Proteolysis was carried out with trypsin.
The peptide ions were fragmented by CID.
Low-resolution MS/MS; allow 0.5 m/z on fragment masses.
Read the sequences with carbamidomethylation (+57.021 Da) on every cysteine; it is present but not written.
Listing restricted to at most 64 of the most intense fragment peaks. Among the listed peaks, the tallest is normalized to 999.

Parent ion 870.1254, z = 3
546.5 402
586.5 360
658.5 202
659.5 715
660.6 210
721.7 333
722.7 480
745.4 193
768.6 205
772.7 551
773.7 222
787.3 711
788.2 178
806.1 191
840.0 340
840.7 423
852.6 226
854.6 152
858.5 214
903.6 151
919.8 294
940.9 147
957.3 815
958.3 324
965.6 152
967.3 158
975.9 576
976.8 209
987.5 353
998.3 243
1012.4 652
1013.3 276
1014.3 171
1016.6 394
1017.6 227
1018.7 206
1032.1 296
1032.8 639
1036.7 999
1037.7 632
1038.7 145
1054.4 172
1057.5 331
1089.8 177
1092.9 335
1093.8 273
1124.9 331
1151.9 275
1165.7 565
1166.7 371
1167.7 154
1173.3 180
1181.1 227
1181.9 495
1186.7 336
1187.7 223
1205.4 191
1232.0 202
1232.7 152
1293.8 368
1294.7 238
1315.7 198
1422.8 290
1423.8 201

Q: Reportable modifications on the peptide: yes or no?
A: No, nothing to report.

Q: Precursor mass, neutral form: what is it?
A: Multiplying (m/z − 1.00728) by 3 gives a neutral mass of 2607.354 Da.

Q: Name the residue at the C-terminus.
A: Lysine (K)

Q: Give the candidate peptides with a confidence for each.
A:
* AKKEEPWFGIEQEYTLLNAITK [confident, 99%]

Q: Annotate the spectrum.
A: 546.5 y5; 659.5 y6; 772.7 y7; 1036.7 y9; 1165.7 y10; 1293.8 y11; 1422.8 y12; 768.6 y13++; 1012.4 y17++; 1205.4 y20++; 586.5 b5; 1016.6 b8; 1186.7 b10; 1315.7 b11; 658.5 b11++; 722.7 b12++; 787.3 b13++; 975.9 b16++; 1032.1 b17++; 1124.9 b19++; 1181.1 b20++; 1232.0 b21++; 852.6 b7-NH3; 660.6 y6 iso1; 773.7 y7 iso1; 1017.6 b8 iso1; 1037.7 y9 iso1; 1166.7 y10 iso1; 1187.7 b10 iso1; 1294.7 y11 iso1; 1423.8 y12 iso1

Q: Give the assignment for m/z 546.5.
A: Peak m/z 546.5 -> y5: the last 5 residues (NAITK), charge 1+.